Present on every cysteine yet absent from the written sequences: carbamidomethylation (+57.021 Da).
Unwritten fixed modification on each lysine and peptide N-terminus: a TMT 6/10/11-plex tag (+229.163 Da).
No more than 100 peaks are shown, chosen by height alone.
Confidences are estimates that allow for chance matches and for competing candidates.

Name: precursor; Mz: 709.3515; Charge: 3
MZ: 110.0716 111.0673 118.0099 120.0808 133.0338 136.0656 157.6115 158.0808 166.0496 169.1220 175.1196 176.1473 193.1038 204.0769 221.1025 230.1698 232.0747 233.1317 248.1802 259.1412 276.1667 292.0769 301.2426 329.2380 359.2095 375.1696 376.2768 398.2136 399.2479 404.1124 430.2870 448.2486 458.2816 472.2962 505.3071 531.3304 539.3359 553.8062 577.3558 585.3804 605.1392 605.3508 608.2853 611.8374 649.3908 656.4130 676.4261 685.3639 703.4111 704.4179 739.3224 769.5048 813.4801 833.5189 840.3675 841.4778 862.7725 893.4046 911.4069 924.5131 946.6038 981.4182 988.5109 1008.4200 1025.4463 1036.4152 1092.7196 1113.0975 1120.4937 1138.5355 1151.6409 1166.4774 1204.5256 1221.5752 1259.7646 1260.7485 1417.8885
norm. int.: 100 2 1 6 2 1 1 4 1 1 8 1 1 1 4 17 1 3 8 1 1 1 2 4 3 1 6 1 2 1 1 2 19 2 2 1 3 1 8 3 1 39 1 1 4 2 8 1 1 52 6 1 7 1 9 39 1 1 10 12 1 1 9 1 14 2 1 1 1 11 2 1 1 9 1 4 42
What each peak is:
y1: 175.1196
y2: 276.1667
y4: 448.2486
y5: 608.2853
y6: 739.3224
y7: 840.3675
y8: 911.4069
y9: 1025.4463
y10: 1138.5355
b1: 329.2380
b2: 458.2816
b3: 605.3508
b4: 704.4179
b5: 841.4778
b6: 988.5109
y2-NH3: 259.1412
y8-H2O: 893.4046
y9-NH3: 1008.4200
y11-CH4SO: 1221.5752
b6-CH4SO: 924.5131
b8-CH4SO: 1151.6409
b10-H2O^2+: 685.3639
a1: 301.2426
a2: 430.2870
a3: 577.3558
a4: 676.4261
a5: 813.4801
internal CA: 232.0747
internal MC: 292.0769
internal M[+15.9949]LN: 375.1696
imm. H: 110.0716
imm. F: 120.0808
intact tag: 230.1698
Proposed peptides:
1. VEFVHM[+15.9949]LNATMCATTR (prob. 99%)
Formula: C87[13C]4H149N24[15N]O27S3
Monoisotopic mass: 2125.0321 Da
Species: Homo sapiens
Order not fixed by the main ion series: A13-T14

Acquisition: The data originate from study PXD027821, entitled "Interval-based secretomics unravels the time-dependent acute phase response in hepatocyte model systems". The biological source of the sample is Homo sapiens. Sample details: material: secretome (cell culture supernatant). Digestion of the proteins employed trypsin. Spectrometer: Q Exactive.